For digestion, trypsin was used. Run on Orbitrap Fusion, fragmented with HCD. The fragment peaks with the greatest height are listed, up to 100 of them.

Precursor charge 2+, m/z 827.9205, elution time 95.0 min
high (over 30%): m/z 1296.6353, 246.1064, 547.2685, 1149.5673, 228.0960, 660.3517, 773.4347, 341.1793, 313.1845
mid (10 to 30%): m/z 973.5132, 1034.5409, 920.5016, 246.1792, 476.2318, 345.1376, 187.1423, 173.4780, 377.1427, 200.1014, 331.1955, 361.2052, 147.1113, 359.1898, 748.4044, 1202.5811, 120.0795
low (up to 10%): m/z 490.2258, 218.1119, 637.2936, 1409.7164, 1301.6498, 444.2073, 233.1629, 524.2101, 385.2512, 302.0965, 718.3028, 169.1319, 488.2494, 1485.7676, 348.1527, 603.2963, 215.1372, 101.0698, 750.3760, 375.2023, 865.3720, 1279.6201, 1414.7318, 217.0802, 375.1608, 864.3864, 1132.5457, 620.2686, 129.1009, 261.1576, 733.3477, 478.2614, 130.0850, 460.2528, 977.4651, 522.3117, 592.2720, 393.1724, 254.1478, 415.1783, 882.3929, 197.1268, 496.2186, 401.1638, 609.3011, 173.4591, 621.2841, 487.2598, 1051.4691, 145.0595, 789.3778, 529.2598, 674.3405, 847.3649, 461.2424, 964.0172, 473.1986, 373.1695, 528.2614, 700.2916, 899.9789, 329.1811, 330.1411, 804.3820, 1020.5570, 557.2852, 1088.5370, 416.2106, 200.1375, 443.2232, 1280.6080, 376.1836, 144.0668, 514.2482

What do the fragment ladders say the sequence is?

For the precursor at m/z 827.9205 in charge state 2+, the neutral mass is 1653.826 Da.

y ions read from the C-terminal end; the starting point is water plus a proton (19.018):
y1 147.1113: +128.0935 = K
y2 246.1792: +99.0679 = V
y3 361.2052: +115.0260 = D
y4 476.2318: +115.0266 = D
y5 547.2685: +71.0367 = A
y6 660.3517: +113.0832 = L/I
y7 773.4347: +113.0830 = L/I
y8 920.5016: +147.0669 = F
y9 1034.5409: +114.0393 = N
y10 1149.5673: +115.0264 = D
y11 1296.6353: +147.0680 = F
y12 1409.7164: +113.0811 = L/I
Final y -> MH+: 245.12 = residues not identified by this step

Beginning at a proton (1.007), read the b ions from the N-terminus:
b2 145.0595: +144.0522 = maybe G + S; order not shown
b3 246.1064: +101.0469 = T
b4 359.1898: +113.0834 = L/I
b6 621.2841: +262.0943 = maybe D + F, or M + M; order not shown
b8 882.3929: +261.1088 = maybe F + N; order not shown

Sequence with mass gaps: <gap 144.0522>TLFDNFLLADDVK. Leu and Ile weigh the same, so both are written L.

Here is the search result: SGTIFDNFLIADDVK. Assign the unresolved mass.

SG accounts for the 144.0522 gap (calc. 144.053).
Total: 1653.825 Da calculated, 1653.826 Da from the precursor.

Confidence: 99%
Peak identities: 1296.64 (y11), 246.11 (b3), 547.27 (y5), 1149.57 (y10), 228.10 (b3-H2O), 660.35 (y6), 773.43 (y7), 341.18 (b4-H2O), 1034.54 (y9), 920.50 (y8), 246.18 (y2), 476.23 (y4), 187.14 (internal TI-CO), 377.14 (internal FDN), 331.20 (a4), 361.21 (y3), 147.11 (y1), 359.19 (b4), 120.08 (immonium F), 490.23 (internal IFDN), 218.11 (a3), 1409.72 (y12), 233.16 (internal IF-CO), 524.21 (internal FDNF), 302.10 (internal ADD), 718.30 (b7-NH3), 488.25 (b5-H2O), 215.14 (internal TI), 375.20 (internal NFL), 865.37 (b8-NH3), 1279.62 (y11-NH3), 864.39 (b8-H2O), 1132.55 (y10-NH3), 129.10 (y1-H2O), 261.16 (internal IF), 130.09 (y1-NH3), 977.47 (b9-H2O), 415.18 (internal IADD), 882.39 (b8), 197.13 (internal TI-H2O), 401.16 (internal ADDV), 621.28 (b6), 145.06 (b2), 529.26 (y5-H2O), 376.18 (internal IFD)